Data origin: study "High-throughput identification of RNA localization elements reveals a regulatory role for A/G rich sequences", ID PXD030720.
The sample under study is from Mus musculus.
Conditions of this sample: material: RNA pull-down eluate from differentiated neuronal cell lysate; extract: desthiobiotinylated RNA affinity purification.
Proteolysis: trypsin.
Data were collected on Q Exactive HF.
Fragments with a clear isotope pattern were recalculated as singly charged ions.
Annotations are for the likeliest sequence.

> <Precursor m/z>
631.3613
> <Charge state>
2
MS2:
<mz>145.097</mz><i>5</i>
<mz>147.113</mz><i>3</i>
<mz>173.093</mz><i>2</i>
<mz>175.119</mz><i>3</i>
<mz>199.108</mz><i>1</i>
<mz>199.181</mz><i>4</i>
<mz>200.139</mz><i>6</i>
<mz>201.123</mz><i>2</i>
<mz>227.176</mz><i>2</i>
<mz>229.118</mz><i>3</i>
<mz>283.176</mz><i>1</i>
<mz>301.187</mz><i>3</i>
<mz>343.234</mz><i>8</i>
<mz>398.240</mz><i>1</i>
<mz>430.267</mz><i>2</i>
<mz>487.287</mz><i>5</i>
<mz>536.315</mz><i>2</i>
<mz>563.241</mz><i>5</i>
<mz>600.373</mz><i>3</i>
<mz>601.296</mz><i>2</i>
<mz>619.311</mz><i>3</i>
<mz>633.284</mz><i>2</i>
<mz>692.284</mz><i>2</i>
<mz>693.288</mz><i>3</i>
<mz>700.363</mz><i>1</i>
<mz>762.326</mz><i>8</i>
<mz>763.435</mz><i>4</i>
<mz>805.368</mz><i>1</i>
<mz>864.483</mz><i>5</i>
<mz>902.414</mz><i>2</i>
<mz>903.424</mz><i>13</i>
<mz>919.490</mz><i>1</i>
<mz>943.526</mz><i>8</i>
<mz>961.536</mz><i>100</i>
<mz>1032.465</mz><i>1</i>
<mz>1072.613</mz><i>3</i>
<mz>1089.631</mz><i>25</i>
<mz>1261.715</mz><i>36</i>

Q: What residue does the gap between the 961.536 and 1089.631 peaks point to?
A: The gap is 128.095, which matches lysine (K), residue mass 128.095.

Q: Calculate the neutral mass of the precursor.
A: Applying (m/z − 1.00728) × 2 yields 1260.708 Da.

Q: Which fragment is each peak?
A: 147.113 is y(1), 343.234 is y(3), 430.267 is y(4), 487.287 is y(5), 600.373 is y(6), 763.435 is y(7), 864.483 is y(8), 961.536 is y(9), 1089.631 is y(10), 173.093 is b(2), 301.187 is b(3), 398.240 is b(4), 919.490 is b(9), 943.526 is y(9)-H2O, 1072.613 is y(10)-NH3, 536.315 is y(10)-H2O(2+), 283.176 is b(3)-H2O, 145.097 is a(2), 1261.715 is p, 199.108 is internal PT, 200.139 is internal AK, 619.311 is internal PTYLGS

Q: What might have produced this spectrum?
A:
1. TAKPTYLGSPVK (secure)

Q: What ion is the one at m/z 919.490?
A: m/z 919.490 corresponds to b(9), i.e. the first 9 residues (TAKPTYLGS), charge 1+.

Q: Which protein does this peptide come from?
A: MAP7 domain-containing protein 2 (Map7d2, A2AG50), residues 349 to 360.

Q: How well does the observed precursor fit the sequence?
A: Using the theoretical m/z of 631.3612, one obtains an error of +0.2 ppm.